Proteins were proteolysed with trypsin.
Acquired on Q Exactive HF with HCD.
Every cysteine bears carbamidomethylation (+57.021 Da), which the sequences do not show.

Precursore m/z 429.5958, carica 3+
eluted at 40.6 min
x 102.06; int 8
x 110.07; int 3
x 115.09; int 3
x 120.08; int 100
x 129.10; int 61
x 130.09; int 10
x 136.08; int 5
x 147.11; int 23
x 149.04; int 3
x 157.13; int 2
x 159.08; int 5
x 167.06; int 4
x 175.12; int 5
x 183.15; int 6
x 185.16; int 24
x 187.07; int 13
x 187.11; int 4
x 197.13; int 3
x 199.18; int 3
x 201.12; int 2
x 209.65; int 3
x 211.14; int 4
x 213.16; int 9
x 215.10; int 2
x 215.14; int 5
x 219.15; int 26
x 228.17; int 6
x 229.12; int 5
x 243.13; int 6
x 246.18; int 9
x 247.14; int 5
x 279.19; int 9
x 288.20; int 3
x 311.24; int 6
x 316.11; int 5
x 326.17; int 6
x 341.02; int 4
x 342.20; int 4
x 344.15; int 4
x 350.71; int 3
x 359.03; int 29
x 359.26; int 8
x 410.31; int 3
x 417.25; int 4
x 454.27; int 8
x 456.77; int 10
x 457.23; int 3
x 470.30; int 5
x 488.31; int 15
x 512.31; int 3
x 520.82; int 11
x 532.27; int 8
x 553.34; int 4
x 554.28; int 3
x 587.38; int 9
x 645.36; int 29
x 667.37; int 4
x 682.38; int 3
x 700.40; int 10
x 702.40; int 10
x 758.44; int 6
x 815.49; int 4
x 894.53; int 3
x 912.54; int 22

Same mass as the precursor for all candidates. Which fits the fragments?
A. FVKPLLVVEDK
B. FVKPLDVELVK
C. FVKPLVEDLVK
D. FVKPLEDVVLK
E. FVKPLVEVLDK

Option: B; peptide: FVKPLDVELVK. Counting the matched b and y ions gives 7 for A, 13 for B, 9 for C, 8 for D and 7 for E.

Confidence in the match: confident, 99%
Peaks accounted for: 102.06 is imm. E, 120.08 is imm. F, 129.10 is y1-H2O+, 130.09 is y1-NH3+, 147.11 is y1+, 183.15 is internal PL-CO, 185.16 is internal LV-CO, 187.11 is internal DV-CO, 201.12 is internal LD-CO, 211.14 is internal PL, 213.16 is internal LV, 215.10 is internal DV, 215.14 is internal EL-CO, 219.15 is a2+, 228.17 is y2-H2O+, 229.12 is internal LD, 243.13 is internal EL, 246.18 is y2+, 247.14 is b2+, 326.17 is internal PLD, 342.20 is internal VEL, 344.15 is internal DVE, 350.71 is b6++, 359.26 is y3+, 454.27 is internal KPLD, 456.77 is y8++, 457.23 is internal LDVE, 470.30 is y4-H2O+, 488.31 is y4+, 512.31 is y9-NH3++, 520.82 is y9++, 554.28 is internal PLDVE, 587.38 is y5+, 667.37 is internal PLDVEL, 700.40 is b6+, 702.40 is y6+, 815.49 is y7+, 894.53 is y8-H2O+, 912.54 is y8+